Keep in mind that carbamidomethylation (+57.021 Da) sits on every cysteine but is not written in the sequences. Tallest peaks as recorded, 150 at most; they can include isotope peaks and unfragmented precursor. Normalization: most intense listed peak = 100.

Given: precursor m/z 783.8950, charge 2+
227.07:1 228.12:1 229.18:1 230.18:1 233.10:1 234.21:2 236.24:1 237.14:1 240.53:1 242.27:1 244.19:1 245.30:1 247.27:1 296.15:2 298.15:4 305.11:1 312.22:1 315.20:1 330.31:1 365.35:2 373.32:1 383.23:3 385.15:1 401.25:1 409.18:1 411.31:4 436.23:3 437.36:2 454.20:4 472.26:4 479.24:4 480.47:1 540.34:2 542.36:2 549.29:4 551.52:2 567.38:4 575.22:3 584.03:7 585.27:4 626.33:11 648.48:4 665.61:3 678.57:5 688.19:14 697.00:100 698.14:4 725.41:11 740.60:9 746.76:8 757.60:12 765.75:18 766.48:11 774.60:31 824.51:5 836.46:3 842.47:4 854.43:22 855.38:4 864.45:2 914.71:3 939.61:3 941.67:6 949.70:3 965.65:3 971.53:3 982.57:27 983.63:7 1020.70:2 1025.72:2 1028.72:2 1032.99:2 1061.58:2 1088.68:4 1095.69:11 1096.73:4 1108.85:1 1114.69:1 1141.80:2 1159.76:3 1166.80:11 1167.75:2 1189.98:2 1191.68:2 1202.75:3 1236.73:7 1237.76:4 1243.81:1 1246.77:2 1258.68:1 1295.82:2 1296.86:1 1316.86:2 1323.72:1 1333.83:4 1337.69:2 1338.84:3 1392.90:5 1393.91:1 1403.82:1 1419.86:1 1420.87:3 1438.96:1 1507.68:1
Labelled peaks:
y2: 234.21
y3: 365.35
b4-H2O: 383.23
b5-H2O: 454.20
b5: 472.26
y4: 479.24
b6-H2O: 567.38
y10++: 584.03
y5: 626.33
y11++: 648.48
y12-H2O++: 688.19
y12++: 697.00
y6: 725.41
y13++: 740.60
p-H2O++: 774.60
b8-H2O: 824.51
y7-H2O: 836.46
b8: 842.47
y7: 854.43
y7 isotope: 855.38
b9: 941.67
y8-NH3: 965.65
y8: 982.57
y8 isotope: 983.63
b10: 1088.68
y9: 1095.69
y9 isotope: 1096.73
y10: 1166.80
y10 isotope: 1167.75
b11: 1202.75
y11: 1295.82
y11 isotope: 1296.86
b12: 1333.83
y12: 1392.90
y12 isotope: 1393.91
b13: 1420.87
Top candidate: SSPEAIKEVFNMSK
Confidence: 0.99
PTMs: none
Formula: C68H111N17O23S
Theoretical neutral mass: 1565.7759 Da
Bond coverage: 13 of 13
From protein: Conserved virulence factor B (cvfB, Q99U93)
Location: 250-263
Taxon: Staphylococcus aureus

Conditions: Sampled organism(s): Staphylococcus aureus subsp. aureus str. Newman. Conditions of this sample: strain: Newman; material: cells; medium: chemically defined medium without methionine; treatment: methionine addition after methionine deprivation; dose: 10 mM methionine. Proteins were digested with trypsin. Fragment masses are of low resolution, good to about 0.5 m/z.